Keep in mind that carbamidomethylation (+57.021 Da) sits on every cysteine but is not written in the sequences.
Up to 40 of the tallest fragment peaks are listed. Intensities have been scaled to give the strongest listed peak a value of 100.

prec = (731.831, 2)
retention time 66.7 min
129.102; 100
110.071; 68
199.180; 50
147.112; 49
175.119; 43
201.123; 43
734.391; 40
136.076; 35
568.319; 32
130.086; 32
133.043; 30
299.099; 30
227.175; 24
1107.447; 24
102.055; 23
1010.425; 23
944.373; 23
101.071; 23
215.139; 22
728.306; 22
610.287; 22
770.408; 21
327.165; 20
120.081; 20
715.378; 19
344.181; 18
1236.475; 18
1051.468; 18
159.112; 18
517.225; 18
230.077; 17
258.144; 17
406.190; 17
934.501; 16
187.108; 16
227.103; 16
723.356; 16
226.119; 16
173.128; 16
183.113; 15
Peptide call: LLEYTDSSYDEK - fairly confident, 90%
Calculated mass: 1461.6511 Da | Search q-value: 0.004 | Precursor neutral mass: 1461.647 Da | Termini: one end was not made by the enzyme | Order not fixed by the main ion series: T5-D6, S7-E11
Interpreted peaks:
  147.112 y1
  728.306 y6
  944.373 y8
  1107.447 y9
  1236.475 y10
  227.175 b2
  129.102 y1-H2O
  130.086 y1-NH3
  258.144 y2-H2O
  199.180 a2
  102.055 imm E
  136.076 imm Y

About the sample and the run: Sample organism: Mus musculus. Digested with trypsin. MS/MS on Q Exactive Plus, fragmentation by HCD.